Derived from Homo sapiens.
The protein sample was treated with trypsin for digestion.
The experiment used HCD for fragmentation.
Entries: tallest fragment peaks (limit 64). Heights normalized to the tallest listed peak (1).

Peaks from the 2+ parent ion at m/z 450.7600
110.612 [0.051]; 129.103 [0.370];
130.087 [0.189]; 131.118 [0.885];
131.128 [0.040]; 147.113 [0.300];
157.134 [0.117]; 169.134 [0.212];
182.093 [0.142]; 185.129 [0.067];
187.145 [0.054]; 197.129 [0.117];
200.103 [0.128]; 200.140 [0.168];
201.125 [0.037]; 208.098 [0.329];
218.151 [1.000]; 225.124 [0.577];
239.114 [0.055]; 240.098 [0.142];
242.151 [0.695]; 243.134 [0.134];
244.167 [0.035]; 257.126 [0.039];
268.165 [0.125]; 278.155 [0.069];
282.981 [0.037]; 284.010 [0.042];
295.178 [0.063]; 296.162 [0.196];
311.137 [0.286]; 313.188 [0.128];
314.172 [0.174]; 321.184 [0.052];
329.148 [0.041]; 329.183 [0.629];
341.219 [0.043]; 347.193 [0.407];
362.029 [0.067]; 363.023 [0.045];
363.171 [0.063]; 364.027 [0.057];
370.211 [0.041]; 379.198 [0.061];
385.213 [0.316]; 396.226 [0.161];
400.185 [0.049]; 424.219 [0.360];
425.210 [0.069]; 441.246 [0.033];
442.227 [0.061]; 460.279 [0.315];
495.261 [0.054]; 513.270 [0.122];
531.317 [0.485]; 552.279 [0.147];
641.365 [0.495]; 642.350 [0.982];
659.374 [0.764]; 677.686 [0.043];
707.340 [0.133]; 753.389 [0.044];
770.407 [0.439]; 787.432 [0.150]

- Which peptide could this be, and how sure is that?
  LQQAIQ(+0.98)AK (prob. 90%)

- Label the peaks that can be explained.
  y1-H2O = 129.103, y1-NH3 = 130.087, y1 = 147.113, internal-AI-CO = 157.134, internal-AI = 185.129, internal-QA = 200.103, y2-H2O = 200.140, y2-NH3 = 201.125, y2 = 218.151, b2-NH3 = 225.124, b2 = 242.151, internal-IQ(+0.98) = 243.134, internal-QQ = 257.126, internal-QAI = 313.188, internal-AIQ(+0.98) = 314.172, y3-H2O = 329.183, y3 = 347.193, b3 = 370.211, b4-NH3 = 424.219, b4 = 441.246, internal-QAIQ(+0.98) = 442.227, y4 = 460.279, y5 = 531.317, y6-NH3 = 642.350, y6 = 659.374, y7-NH3 = 770.407, y7 = 787.432

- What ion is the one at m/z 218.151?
  The peak at m/z 218.151 is the ion y2, which here means the last 2 residues (AK), charge 1+.